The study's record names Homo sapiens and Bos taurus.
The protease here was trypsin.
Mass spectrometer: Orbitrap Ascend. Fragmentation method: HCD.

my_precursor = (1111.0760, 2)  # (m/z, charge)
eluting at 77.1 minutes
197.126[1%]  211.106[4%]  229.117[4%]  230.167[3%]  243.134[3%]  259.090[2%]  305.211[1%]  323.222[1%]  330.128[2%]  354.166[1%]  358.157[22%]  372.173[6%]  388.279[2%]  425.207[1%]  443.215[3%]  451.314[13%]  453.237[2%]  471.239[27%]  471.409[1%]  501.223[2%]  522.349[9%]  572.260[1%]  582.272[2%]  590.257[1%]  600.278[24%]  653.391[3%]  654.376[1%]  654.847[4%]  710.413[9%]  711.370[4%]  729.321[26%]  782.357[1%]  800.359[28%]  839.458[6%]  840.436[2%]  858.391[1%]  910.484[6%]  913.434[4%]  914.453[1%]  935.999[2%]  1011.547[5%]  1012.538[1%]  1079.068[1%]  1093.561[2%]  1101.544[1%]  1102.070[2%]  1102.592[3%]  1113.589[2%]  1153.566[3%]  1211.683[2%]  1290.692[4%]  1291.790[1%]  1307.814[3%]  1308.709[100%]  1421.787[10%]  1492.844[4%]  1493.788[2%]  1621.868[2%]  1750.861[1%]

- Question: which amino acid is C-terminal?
  K (lysine).

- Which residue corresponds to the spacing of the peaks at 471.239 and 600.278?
  The gap amounts to 129.039; the matching residue is glutamate (E) at residue mass 129.043.

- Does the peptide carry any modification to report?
  Yes, list acetylation on the N-terminus and a TMTpro tag on K18.

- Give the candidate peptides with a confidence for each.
  (ac)-SVELEEALPVTTAEGMAK(tmtpro) [99%]

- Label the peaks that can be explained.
  y(10) 1308.71, b(7) 800.36, b(4) 471.24, b(6) 729.32, b(5) 600.28, b(3) 358.16, y(1) 451.31, y(11) 1421.79, y(4) 710.41, y(2) 522.35, int. ELE 372.17, y(5) 839.46, y(6) 910.48, y(7) 1011.55, b(2) 229.12, y(12) 1492.84, b(2)-18 211.11, y(10)^2 654.85, y(10)-18 1290.69, b(8) 913.43, int. EL 243.13, y(3) 653.39, y(13) 1621.87, prec-18^2 1102.07, int. EEA 330.13, int. EE 259.09, b(5)-18 582.27, b(4)-18 453.24, tag ion 305.21, int. PV 197.13, b(7)-18 782.36

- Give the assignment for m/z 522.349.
  The peak at m/z 522.349 is y(2): the last 2 residues (AK), charge 1+.

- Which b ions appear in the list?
  b2, b3, b4, b5, b6, b7 and b8.

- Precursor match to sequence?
  The deviation from the calculated m/z of 1111.0833 is -6.6 ppm.

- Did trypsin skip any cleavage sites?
  No site was missed.